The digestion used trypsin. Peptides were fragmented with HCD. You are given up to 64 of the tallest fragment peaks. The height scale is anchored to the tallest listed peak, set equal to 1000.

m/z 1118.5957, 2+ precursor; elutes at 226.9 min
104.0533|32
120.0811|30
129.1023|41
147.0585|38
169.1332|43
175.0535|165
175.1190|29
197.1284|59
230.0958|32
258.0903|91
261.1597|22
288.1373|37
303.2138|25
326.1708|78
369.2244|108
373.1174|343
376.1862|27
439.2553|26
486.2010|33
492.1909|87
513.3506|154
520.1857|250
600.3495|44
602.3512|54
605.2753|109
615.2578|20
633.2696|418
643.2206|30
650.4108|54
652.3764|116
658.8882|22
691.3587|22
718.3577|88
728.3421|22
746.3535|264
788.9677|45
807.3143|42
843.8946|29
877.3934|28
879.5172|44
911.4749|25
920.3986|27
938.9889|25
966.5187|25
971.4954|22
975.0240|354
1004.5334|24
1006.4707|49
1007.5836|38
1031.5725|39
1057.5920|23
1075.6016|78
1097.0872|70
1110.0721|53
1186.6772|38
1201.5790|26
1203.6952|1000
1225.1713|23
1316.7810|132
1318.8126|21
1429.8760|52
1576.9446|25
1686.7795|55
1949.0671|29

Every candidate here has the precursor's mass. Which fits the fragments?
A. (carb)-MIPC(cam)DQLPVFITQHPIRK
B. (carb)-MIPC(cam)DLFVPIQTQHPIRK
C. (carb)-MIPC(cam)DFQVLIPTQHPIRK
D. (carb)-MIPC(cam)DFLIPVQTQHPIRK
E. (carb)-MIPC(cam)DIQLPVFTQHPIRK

Pick D, (carb)-MIPC(cam)DFLIPVQTQHPIRK.

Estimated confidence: 0.99
Ion assignments: 104.0533: imm. M; 120.0811: imm. F; 129.1023: y1-18; 147.0585: a1; 169.1332: internal PV-28; 175.0535: b1; 197.1284: internal PV; 230.0958: internal PC(cam)-28; 258.0903: internal PC(cam); 261.1597: internal FL; 288.1373: b2; 303.2138: y2; 373.1174: internal PC(cam)D; 376.1862: internal DFL; 486.2010: internal IPC(cam)D; 513.3506: y4; 520.1857: internal PC(cam)DF; 602.3512: y10^2; 633.2696: internal PC(cam)DFL; 650.4108: y5; 658.8882: y11^2; 746.3535: internal PC(cam)DFLI; 788.9677: y13^2; 807.3143: b6; 879.5172: y7; 920.3986: b7; 966.5187: y16-17^2; 975.0240: y16^2; 1007.5836: y8; 1031.5725: y17^2; 1110.0721: precursor-17^2; 1186.6772: y10-17; 1203.6952: y10; 1316.7810: y11; 1429.8760: y12; 1576.9446: y13